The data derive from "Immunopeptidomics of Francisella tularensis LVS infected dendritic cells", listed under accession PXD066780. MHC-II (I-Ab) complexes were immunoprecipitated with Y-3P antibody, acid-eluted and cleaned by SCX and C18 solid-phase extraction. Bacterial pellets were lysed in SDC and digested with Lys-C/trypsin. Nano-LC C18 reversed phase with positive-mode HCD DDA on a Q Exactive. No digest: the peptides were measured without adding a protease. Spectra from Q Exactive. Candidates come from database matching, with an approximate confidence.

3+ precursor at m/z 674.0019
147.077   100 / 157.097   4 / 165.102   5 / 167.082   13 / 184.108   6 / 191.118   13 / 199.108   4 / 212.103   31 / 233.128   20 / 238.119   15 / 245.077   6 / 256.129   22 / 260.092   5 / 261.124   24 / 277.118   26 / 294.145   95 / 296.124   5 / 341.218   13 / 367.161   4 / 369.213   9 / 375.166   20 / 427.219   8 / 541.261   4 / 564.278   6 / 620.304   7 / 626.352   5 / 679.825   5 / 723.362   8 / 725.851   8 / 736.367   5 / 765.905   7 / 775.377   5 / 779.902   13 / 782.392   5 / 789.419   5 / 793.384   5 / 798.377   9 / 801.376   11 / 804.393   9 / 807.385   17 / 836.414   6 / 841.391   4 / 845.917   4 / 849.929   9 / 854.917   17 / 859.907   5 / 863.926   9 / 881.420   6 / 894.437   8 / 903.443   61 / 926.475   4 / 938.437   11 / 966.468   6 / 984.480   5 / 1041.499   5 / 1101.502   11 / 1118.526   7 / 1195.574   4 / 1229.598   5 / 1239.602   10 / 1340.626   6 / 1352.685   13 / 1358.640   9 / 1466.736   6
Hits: {"YPNPTLDHYKEPSAIFQ": "99%"}
Modifications: none; Molecular formula: C94H134N22O28; Monoisotopic mass: 2018.9738 Da; Precursor error: +5.0 ppm; Explained intensity: 61%; Backbone bonds with an ion: 10 of 16; Precursor neutral mass: 2018.984 Da; Residues the ladder does not order: Y1-P2, P4-D7, P12-A14
Ion assignments:
147.077 y1
184.108 int PN-CO
199.108 int PT
212.103 int PN
233.128 a2
238.119 int PSA-H2O
256.129 int PSA
261.124 b2
277.118 y2-NH3
294.145 y2
369.213 int PSAI
375.166 b3
427.219 int PTLD
564.278 int PTLDH
679.825 b11^2+
798.377 b14-H2O^2+
801.376 b7
807.385 b14^2+
854.917 b15-H2O^2+
863.926 b15^2+
938.437 b8
1101.502 b9
1229.598 b10
1340.626 b11-H2O
1358.640 b11